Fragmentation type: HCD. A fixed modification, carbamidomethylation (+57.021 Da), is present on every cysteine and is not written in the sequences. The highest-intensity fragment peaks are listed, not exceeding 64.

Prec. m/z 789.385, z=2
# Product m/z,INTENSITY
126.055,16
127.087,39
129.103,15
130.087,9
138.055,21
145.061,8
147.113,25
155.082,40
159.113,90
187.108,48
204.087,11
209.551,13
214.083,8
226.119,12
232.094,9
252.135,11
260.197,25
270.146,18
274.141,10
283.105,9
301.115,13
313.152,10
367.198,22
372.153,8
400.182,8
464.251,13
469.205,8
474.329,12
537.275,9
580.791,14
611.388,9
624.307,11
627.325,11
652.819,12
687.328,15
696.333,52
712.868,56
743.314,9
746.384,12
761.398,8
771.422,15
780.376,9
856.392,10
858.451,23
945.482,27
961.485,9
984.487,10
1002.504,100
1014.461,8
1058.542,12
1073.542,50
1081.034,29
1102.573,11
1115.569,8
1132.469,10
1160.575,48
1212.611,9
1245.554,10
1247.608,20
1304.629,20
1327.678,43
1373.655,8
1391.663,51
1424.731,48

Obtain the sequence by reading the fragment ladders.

The neutral mass calculated from the precursor m/z 789.385 and charge 2+ is 1576.755 Da.

Beginning at water plus a proton (19.018), read the y ions from the C-terminus:
y1 147.113: +128.095 = K
y2 260.197: +113.084 = L/I
y4 474.329: +214.132 = tentatively L/I + T, order unknown
y5 611.388: +137.059 = H
y6 771.422: +160.034 = C(+57.02)
y7 858.451: +87.029 = S
y8 945.482: +87.031 = S
y9 1002.504: +57.022 = G
y10 1073.542: +71.038 = A
y11 1160.575: +87.033 = S
y12 1247.608: +87.033 = S
y13 1304.629: +57.021 = G
y14 1391.663: +87.034 = S
Beyond the last y ion, up to the whole peptide (MH+): 186.10 = tentatively S + V, order unknown

b-ion series, N-terminus onward, starting at 1.007 (a proton):
b2 187.108: +186.101 = tentatively S + V, order unknown
b3 274.141: +87.033 = S

From these steps alone: [186.101 Da]SGSSAGSSCH[214.132 Da]LK. Mass does not tell L from I, so L stands for either.

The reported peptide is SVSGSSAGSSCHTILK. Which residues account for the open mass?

SV weighs 186.100, for the gap of 186.101.
TI weighs 214.132, for the gap of 214.132.
Peptide mass: 1576.752 Da (calculated).

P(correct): 0.99
Peak labels: 147.11 is y1 | 260.20 is y2 | 474.33 is y4 | 611.39 is y5 | 771.42 is y6 | 858.45 is y7 | 945.48 is y8 | 1002.50 is y9 | 1073.54 is y10 | 537.28 is y10²⁺ | 1160.58 is y11 | 580.79 is y11²⁺ | 1247.61 is y12 | 624.31 is y12²⁺ | 1304.63 is y13 | 652.82 is y13²⁺ | 1391.66 is y14 | 696.33 is y14²⁺ | 187.11 is b2 | 274.14 is b3 | 129.10 is y1-H2O | 130.09 is y1-NH3 | 984.49 is y9-H2O | 1373.66 is y14-H2O | 687.33 is y14-H2O²⁺ | 313.15 is b4-H2O | 400.18 is b5-H2O | 159.11 is a2 | 780.38 is precursor-H2O²⁺ | 145.06 is internal SG | 214.08 is internal SGS-H2O | 232.09 is internal SGS